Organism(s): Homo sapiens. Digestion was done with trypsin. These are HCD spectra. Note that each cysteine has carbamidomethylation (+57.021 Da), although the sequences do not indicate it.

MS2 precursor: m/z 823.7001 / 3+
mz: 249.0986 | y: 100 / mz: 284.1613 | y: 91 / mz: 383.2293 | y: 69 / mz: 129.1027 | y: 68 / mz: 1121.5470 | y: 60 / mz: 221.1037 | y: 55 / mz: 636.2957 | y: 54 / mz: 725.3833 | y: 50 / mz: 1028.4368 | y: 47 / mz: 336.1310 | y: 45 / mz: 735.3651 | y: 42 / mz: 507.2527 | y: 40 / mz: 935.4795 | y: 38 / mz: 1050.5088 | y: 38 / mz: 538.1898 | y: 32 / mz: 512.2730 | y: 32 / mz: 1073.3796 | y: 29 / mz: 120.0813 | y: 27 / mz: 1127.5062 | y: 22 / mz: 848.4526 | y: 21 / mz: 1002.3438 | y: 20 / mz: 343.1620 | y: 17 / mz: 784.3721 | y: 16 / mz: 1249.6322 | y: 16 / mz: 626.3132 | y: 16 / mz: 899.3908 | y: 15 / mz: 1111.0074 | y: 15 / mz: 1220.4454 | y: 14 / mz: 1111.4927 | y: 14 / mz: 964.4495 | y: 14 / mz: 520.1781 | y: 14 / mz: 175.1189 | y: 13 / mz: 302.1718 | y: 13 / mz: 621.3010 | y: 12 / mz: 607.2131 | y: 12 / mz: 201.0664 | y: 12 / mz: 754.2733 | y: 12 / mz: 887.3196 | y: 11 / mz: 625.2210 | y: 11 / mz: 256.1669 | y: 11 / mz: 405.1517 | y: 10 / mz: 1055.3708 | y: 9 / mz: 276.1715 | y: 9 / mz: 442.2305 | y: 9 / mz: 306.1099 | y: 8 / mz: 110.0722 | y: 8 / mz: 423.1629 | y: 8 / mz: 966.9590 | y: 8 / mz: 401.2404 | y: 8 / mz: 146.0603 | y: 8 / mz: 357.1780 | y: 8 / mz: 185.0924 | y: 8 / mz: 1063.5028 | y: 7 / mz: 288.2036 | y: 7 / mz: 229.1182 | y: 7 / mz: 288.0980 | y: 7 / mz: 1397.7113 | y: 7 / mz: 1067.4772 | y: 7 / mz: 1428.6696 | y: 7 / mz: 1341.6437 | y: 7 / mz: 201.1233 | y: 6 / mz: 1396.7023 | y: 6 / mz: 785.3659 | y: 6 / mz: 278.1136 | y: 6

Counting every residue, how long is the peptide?
Peptide length = 23 residues.

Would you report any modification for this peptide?
Yes. Present: cyclisation to pyroglutamate on the N-terminus.

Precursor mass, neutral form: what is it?
It is 2468.078 Da, since (m/z − 1.00728) × 3 gives that value.

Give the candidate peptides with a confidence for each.
1. [Gln->pyro-Glu]-QHSSDSFDDAFKADSLVEGTSSR (prob. 0.99)

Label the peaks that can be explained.
175.12 y1+; 507.25 y5+; 636.30 y6+; 735.37 y7+; 848.45 y8+; 935.48 y9+; 1050.51 y10+; 1121.55 y11+; 1249.63 y12+; 1396.70 y13+; 1067.48 y20++; 1111.01 y21++; 249.10 b2+; 336.13 b3+; 423.16 b4+; 538.19 b5+; 625.22 b6+; 887.32 b8+; 1002.34 b9+; 1073.38 b10+; 1220.45 b11+; 405.15 b4-H2O+; 520.18 b5-H2O+; 607.21 b6-H2O+; 754.27 b7-H2O+; 1055.37 b10-H2O+; 221.10 a2+; 201.12 SL internal; 229.12 VE internal; 276.17 FK internal; 110.07 immonium H; 120.08 immonium F; 1397.71 y13+ M+1

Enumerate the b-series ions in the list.
b2, b3, b4, b5, b6, b8, b9, b10 and b11.